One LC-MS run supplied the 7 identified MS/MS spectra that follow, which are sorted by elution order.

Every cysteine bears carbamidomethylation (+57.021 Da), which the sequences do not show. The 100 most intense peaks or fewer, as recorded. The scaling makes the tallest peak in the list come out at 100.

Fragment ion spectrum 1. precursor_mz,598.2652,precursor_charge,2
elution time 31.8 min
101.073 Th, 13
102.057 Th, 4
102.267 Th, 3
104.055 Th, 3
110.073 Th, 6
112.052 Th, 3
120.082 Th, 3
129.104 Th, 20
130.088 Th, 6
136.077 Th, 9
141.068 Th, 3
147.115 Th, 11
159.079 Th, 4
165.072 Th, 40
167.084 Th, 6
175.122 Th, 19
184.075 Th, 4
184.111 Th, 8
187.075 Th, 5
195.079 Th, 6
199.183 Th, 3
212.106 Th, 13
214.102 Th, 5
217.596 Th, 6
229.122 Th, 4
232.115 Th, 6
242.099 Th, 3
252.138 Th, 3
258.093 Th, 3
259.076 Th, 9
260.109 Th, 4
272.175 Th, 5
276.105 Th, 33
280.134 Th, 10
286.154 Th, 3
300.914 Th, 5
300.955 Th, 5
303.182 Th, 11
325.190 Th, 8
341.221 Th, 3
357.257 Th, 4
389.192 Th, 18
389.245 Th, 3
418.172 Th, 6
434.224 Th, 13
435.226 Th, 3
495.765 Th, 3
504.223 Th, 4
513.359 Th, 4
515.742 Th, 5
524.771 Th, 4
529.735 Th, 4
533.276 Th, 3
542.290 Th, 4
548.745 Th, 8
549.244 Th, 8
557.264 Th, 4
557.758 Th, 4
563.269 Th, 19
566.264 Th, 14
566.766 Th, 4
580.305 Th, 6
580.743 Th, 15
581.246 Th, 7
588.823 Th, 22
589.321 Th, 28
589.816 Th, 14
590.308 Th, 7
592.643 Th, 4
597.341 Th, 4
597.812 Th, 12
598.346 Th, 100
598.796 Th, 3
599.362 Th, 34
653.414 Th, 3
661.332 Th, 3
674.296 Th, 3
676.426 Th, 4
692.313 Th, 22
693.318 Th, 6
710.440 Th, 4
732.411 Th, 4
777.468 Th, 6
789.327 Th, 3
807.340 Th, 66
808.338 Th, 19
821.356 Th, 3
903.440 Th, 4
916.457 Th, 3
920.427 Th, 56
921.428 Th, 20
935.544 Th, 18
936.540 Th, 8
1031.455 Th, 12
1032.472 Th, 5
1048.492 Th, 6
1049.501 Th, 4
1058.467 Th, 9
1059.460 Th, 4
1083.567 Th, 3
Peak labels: 175.122 -> y1; 303.182 -> y2; 434.224 -> y3; 563.269 -> y4; 692.313 -> y5; 807.340 -> y6; 920.427 -> y7; 1048.492 -> y8; 276.105 -> b2; 389.192 -> b3; 504.223 -> b4; 286.154 -> y2-17; 674.296 -> y5-18; 789.327 -> y6-18; 1031.455 -> y8-17; 515.742 -> y8-18^2+; 212.106 -> b2-64; 258.093 -> b2-18; 259.076 -> b2-17; 325.190 -> b3-64; 566.264 -> p-64^2+; 101.073 -> imm Q; 102.057 -> imm E; 104.055 -> imm M; 435.226 -> y3 isotope; 566.766 -> p-64^2+ isotope; 693.318 -> y5 isotope; 808.338 -> y6 isotope; 921.428 -> y7 isotope; 1049.501 -> y8 isotope
First choice: M[+15.9949]QLDEEMQR 0.99
Further peaks fit a co-eluting peptide: QMGTTYRPLK [z=2] - 147.115 -> y1; 260.109 -> b2; 357.257 -> y3; 513.359 -> y4; 676.426 -> y5; 777.468 -> y6; 935.544 -> y8

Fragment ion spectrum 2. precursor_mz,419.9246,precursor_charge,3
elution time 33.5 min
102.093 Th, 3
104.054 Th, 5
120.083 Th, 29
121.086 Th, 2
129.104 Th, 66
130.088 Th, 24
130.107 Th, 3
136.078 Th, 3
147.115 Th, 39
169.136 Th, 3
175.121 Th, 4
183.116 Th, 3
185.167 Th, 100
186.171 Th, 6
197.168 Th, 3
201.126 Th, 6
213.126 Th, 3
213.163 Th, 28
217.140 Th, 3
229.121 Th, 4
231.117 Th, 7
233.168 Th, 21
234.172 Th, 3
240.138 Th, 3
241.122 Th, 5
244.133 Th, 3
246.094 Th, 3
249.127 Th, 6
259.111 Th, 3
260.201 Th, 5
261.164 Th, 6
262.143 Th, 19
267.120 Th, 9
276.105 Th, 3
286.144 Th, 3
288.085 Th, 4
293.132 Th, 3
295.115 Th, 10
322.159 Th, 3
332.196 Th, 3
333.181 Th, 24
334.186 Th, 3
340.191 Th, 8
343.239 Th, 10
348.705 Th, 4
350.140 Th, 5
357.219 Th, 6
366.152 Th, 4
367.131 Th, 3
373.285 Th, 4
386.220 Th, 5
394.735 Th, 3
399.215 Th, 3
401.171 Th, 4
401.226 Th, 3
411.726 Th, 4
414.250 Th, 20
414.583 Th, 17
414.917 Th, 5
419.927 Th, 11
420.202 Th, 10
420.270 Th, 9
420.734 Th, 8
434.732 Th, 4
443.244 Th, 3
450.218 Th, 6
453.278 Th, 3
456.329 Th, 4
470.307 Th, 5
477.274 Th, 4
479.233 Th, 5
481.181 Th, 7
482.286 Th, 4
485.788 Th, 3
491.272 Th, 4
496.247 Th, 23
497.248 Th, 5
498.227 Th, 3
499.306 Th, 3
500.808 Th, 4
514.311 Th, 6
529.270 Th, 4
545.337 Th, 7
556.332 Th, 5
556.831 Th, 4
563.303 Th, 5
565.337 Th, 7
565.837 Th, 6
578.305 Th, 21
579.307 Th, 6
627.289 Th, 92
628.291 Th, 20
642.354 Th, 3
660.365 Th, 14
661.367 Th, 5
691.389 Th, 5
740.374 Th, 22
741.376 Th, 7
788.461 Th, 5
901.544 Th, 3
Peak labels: 147.115 -> y1; 260.201 -> y2; 373.285 -> y3; 545.337 -> y5; 660.365 -> y6; 788.461 -> y7; 394.735 -> y7^2+; 901.544 -> y8; 500.808 -> y9^2+; 565.337 -> y10^2+; 357.219 -> b3; 470.307 -> b4; 443.244 -> b8^2+; 556.332 -> b10^2+; 129.104 -> y1-18; 130.088 -> y1-17; 642.354 -> y6-18; 386.220 -> y7-17^2+; 240.138 -> b2-18; 241.122 -> b2-17; 340.191 -> b3-17; 453.278 -> b4-17; 348.705 -> b6-17^2+; 434.732 -> b8-17^2+; 491.272 -> b9-17^2+; 414.250 -> p-17^3+; 419.927 -> p^3+; 286.144 -> internal-GDL; 288.085 -> internal-DGD; 401.171 -> internal-DGDL; 130.107 -> y1-18 isotope; 414.583 -> p-17^3+ isotope; 414.917 -> p-17^3+ 2nd isotope; 556.831 -> b10^2+ isotope; 565.837 -> y10^2+ isotope; 661.367 -> y6 isotope
First choice: KEVLKDGDLIK 0.99

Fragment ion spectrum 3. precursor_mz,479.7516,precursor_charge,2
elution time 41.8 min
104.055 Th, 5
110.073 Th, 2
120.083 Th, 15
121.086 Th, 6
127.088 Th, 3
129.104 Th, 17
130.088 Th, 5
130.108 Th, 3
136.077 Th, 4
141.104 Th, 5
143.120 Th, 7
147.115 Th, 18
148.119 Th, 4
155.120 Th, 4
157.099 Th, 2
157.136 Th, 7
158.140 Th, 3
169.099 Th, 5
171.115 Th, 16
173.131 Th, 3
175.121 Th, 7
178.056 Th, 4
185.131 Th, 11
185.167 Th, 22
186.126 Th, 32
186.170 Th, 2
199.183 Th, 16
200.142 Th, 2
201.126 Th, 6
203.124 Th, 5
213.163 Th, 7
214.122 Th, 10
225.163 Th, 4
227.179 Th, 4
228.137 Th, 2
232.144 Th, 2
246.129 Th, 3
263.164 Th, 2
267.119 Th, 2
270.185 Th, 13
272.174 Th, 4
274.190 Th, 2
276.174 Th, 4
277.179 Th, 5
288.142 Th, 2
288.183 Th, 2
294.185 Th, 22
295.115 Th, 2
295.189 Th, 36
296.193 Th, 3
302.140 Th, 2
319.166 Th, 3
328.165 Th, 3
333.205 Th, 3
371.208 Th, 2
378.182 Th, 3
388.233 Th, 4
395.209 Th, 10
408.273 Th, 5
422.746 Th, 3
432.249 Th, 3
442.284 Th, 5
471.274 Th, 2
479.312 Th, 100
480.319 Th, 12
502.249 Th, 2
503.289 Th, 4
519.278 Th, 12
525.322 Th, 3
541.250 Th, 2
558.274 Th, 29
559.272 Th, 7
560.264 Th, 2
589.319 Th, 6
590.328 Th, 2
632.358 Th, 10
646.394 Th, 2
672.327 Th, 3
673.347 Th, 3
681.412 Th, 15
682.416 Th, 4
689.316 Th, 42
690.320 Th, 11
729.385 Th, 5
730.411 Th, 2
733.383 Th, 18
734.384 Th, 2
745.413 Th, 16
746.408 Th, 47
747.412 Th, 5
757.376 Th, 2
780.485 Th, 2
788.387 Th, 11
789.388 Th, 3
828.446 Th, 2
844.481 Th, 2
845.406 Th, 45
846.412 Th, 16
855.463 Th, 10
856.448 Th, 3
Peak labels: 175.121 -> y1; 232.144 -> y2; 395.209 -> y3; 558.274 -> y4; 689.316 -> y5; 788.387 -> y6; 845.406 -> y7; 171.115 -> b2; 270.185 -> b3; 378.182 -> y3-17; 541.250 -> y4-17; 143.120 -> a2; 288.142 -> internal-GVM; 104.055 -> imm M; 136.077 -> imm Y; 559.272 -> y4 isotope; 690.320 -> y5 isotope; 789.388 -> y6 isotope; 846.412 -> y7 isotope
First choice: IGVMYYGR 0.99
Further peaks fit a co-eluting peptide: NVNIMNVR [z=2] - 214.122 -> b2; 274.190 -> y2; 328.165 -> b3; 388.233 -> y3; 519.278 -> y4; 746.408 -> y6

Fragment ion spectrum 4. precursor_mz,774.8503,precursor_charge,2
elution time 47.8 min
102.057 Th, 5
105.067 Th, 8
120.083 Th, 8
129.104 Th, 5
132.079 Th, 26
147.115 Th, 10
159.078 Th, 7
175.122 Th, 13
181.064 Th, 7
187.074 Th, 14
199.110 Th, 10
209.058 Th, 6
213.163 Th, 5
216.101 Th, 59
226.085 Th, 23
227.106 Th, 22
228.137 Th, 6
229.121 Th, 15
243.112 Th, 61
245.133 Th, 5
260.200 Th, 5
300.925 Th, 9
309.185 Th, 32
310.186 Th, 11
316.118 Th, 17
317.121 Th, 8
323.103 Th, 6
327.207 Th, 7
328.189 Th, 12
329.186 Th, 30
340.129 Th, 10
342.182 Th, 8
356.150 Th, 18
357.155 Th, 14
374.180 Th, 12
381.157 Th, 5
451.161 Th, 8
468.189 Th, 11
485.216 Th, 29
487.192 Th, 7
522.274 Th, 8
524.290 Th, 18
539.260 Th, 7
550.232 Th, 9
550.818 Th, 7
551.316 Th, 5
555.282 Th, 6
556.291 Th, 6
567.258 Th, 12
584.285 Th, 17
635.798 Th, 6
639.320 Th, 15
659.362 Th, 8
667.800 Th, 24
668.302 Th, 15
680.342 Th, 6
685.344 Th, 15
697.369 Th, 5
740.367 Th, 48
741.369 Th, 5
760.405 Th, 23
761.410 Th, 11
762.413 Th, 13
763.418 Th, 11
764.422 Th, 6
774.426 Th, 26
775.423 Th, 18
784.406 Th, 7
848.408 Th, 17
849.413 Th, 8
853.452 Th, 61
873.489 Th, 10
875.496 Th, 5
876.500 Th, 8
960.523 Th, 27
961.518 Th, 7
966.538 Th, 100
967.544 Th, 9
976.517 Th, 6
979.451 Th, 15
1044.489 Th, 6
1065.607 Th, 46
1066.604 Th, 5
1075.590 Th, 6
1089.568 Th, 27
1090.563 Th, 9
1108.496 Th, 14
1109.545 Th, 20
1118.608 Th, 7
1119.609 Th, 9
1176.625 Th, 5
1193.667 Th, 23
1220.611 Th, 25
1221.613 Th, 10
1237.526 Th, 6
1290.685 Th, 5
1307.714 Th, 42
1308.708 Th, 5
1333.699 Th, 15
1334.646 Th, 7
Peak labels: 175.122 -> y1; 522.274 -> y4; 685.344 -> y5; 848.408 -> y6; 979.451 -> y7; 1108.496 -> y8; 667.800 -> y10^2+; 784.406 -> y6-64; 1044.489 -> y8-64; 635.798 -> y10-64^2+; 102.057 -> imm E; 668.302 -> y10^2+ isotope; 849.413 -> y6 isotope
First choice: VDPEEMYYLM[+15.9949]SR 0.90
Further peaks fit a co-eluting peptide: NQNQVLLTDTTFR [z=2] - 243.112 -> b2; 357.155 -> b3; 485.216 -> b4; 524.290 -> y4; 584.285 -> b5; 639.320 -> y5; 697.369 -> b6; 740.367 -> y6; 853.452 -> y7; 966.538 -> y8; 1065.607 -> y9; 1193.667 -> y10; 1307.714 -> y11

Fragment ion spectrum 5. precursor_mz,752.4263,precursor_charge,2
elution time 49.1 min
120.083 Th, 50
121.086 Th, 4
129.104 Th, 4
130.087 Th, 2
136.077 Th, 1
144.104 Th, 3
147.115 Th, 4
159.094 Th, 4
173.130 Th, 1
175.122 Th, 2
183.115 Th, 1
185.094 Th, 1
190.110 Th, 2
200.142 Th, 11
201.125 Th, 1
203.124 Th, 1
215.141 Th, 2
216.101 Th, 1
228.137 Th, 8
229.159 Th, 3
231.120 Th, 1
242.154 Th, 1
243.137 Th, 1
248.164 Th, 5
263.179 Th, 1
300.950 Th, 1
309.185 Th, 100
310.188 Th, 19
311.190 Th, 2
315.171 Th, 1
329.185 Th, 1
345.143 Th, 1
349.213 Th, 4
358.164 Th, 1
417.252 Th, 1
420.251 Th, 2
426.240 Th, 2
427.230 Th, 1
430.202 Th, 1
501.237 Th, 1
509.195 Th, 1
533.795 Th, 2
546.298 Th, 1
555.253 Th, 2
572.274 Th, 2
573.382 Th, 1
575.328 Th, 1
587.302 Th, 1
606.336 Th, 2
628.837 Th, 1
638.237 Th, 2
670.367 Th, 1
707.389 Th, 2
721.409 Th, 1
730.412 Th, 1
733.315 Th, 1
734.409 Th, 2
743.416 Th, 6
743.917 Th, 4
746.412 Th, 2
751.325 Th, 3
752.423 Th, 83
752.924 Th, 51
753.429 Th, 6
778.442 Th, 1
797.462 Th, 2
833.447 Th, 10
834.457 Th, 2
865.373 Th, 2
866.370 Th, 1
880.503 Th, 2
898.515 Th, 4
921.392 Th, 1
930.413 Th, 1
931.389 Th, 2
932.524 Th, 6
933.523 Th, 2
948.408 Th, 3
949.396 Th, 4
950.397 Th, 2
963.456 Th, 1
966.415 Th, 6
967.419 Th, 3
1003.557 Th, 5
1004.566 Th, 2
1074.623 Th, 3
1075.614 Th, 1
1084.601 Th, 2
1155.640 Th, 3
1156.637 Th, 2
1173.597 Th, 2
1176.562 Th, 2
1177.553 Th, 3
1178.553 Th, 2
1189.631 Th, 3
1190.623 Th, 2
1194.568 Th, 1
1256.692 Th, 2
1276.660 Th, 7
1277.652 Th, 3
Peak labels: 147.115 -> y1; 248.164 -> y2; 349.213 -> y3; 420.251 -> y4; 606.336 -> y5; 707.389 -> y6; 797.462 -> b7; 898.515 -> b8; 1084.601 -> b9; 1155.640 -> b10; 1256.692 -> b11; 628.837 -> b11^2+; 129.104 -> y1-18; 130.087 -> y1-17; 880.503 -> b8-18; 533.795 -> b9-18^2+; 670.367 -> b12-18^2+; 743.416 -> p-18^2+; 752.423 -> p^2+; 159.094 -> imm W; 743.917 -> p-18^2+ isotope; 752.924 -> p^2+ isotope; 753.429 -> p^2+ 2nd isotope; 1156.637 -> b10 isotope
First choice: ARVEEVLTWATTK 0.90
Further peaks fit a co-eluting peptide: NLSDAAVSTVEIER [z=2] - 175.122 -> y1; 228.137 -> b2; 315.171 -> b3; 417.252 -> y3; 430.202 -> b4; 501.237 -> b5; 546.298 -> y4; 572.274 -> b6; 746.412 -> y6; 833.447 -> y7; 932.524 -> y8; 1003.557 -> y9; 1276.660 -> y12

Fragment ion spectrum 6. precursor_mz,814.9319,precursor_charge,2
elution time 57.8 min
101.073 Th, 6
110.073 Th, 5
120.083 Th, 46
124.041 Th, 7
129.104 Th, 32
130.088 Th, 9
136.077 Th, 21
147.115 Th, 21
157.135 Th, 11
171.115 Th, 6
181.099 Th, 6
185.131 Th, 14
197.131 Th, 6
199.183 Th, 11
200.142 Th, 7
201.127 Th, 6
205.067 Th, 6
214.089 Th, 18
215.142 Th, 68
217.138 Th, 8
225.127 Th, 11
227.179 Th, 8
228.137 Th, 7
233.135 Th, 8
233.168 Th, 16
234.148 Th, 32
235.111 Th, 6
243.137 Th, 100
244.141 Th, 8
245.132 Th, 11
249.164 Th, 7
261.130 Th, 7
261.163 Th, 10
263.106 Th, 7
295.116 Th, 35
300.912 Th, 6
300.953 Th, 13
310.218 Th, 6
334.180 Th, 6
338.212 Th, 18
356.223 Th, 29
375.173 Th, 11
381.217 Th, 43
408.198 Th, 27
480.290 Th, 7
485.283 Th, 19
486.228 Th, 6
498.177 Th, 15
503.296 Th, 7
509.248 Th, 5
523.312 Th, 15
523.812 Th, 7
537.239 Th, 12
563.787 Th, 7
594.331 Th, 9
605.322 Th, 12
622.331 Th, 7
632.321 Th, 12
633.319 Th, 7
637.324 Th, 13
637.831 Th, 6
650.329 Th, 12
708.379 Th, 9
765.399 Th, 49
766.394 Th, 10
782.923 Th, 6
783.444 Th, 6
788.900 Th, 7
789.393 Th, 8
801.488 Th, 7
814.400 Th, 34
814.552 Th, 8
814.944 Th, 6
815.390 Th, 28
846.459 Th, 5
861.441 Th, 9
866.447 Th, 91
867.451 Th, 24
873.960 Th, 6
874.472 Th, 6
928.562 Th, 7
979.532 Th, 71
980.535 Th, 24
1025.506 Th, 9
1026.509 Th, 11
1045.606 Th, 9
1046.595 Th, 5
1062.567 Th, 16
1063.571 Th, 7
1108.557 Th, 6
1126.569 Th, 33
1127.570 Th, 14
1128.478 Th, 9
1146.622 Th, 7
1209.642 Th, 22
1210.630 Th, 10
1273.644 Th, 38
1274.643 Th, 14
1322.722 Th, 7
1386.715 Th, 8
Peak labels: 147.115 -> y1; 234.148 -> y2; 381.217 -> y3; 480.290 -> y4; 594.331 -> y5; 708.379 -> y6; 765.399 -> y7; 866.447 -> y8; 979.532 -> y9; 1126.569 -> y10; 563.787 -> y10^2+; 1273.644 -> y11; 637.324 -> y11^2+; 1386.715 -> y12; 243.137 -> b2; 356.223 -> b3; 503.296 -> b4; 650.329 -> b5; 129.104 -> y1-18; 130.088 -> y1-17; 1062.567 -> y10-64; 1108.557 -> y10-18; 1209.642 -> y11-64; 605.322 -> y11-64^2+; 1322.722 -> y12-64; 225.127 -> b2-18; 338.212 -> b3-18; 485.283 -> b4-18; 632.321 -> b5-18; 846.459 -> b7-18; 215.142 -> a2; 622.331 -> a5; 199.183 -> internal-II-28; 227.179 -> internal-II; 233.135 -> internal-M[+15.9949]I-28; 233.168 -> internal-IF-28; 235.111 -> internal-FS; 261.130 -> internal-M[+15.9949]I; 261.163 -> internal-IF; 295.116 -> internal-FM[+15.9949]; 334.180 -> internal-VFS; 408.198 -> internal-IFM[+15.9949]; 509.248 -> internal-FM[+15.9949]IT; 120.083 -> imm F; 244.141 -> b2 isotope; 633.319 -> b5-18 isotope; 637.831 -> y11^2+ isotope; 867.451 -> y8 isotope; 980.535 -> y9 isotope; 1063.571 -> y10-64 isotope; 1127.570 -> y10 isotope; 1274.643 -> y11 isotope
First choice: EIIFM[+15.9949]ITGNNVFSK 0.99

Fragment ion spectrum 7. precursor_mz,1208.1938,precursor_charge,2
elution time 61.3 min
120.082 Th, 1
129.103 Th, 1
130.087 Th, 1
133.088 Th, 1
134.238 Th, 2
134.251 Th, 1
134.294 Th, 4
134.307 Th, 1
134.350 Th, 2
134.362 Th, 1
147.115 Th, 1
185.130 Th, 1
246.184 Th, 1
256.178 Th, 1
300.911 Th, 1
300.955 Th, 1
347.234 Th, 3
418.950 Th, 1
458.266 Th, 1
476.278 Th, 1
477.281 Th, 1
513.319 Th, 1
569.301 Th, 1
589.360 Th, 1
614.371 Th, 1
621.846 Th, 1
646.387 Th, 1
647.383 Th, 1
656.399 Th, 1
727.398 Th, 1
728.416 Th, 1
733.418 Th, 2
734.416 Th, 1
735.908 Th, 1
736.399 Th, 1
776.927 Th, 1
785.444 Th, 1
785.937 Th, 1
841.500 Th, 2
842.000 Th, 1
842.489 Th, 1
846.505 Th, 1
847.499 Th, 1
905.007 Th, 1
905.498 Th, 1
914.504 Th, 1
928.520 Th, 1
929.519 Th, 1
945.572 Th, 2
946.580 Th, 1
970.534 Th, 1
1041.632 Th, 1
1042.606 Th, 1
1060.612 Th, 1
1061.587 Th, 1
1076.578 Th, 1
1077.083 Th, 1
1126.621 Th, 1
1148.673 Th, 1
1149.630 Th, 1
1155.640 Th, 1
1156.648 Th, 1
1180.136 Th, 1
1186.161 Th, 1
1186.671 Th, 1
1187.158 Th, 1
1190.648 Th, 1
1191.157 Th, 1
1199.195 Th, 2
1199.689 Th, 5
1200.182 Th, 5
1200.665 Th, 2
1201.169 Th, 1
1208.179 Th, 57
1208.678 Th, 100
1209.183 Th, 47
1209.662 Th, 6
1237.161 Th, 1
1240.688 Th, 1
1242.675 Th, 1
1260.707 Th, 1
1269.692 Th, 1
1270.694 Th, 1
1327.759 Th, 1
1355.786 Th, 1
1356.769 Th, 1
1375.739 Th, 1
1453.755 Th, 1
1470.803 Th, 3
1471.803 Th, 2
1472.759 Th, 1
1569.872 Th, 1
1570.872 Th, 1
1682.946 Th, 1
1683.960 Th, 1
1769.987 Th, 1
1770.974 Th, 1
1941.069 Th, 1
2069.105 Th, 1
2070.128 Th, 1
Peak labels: 147.115 -> y1; 246.184 -> y2; 347.234 -> y3; 476.278 -> y4; 589.360 -> y5; 646.387 -> y6; 733.418 -> y7; 846.505 -> y8; 945.572 -> y9; 1060.612 -> y10; 1260.707 -> y12; 256.178 -> b2; 513.319 -> b5; 614.371 -> b6; 728.416 -> b7; 841.500 -> b8; 928.520 -> b9; 1041.632 -> b10; 1155.640 -> b11; 1242.675 -> b12; 621.846 -> b12^2+; 1355.786 -> b13; 1470.803 -> b14; 735.908 -> b14^2+; 1569.872 -> b15; 785.444 -> b15^2+; 1682.946 -> b16; 1769.987 -> b17; 970.534 -> b19^2+; 2069.105 -> b20; 129.103 -> y1-18; 130.087 -> y1-17; 458.266 -> y4-18; 1042.606 -> y10-18; 1356.769 -> y13-18; 1453.755 -> b14-17; 727.398 -> b14-17^2+; 776.927 -> b15-17^2+; 905.007 -> b18-18^2+; 1076.578 -> b21-18^2+; 1126.621 -> b22-17^2+; 1199.195 -> p-18^2+; 1199.689 -> p-17^2+; 477.281 -> y4 isotope; 734.416 -> y7 isotope; 929.519 -> b9 isotope; 946.580 -> y9 isotope; 1077.083 -> b21-18^2+ isotope; 1156.648 -> b11 isotope; 1200.182 -> p-17^2+ isotope; 1471.803 -> b14 isotope; 1570.872 -> b15 isotope; 1683.960 -> b16 isotope
First choice: RVSGITNLSLNSIDVLSGLETVK 0.99

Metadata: The peptides come from proteins digested with trypsin. Acquisition details: instrument Q Exactive HF-X, fragmentation HCD.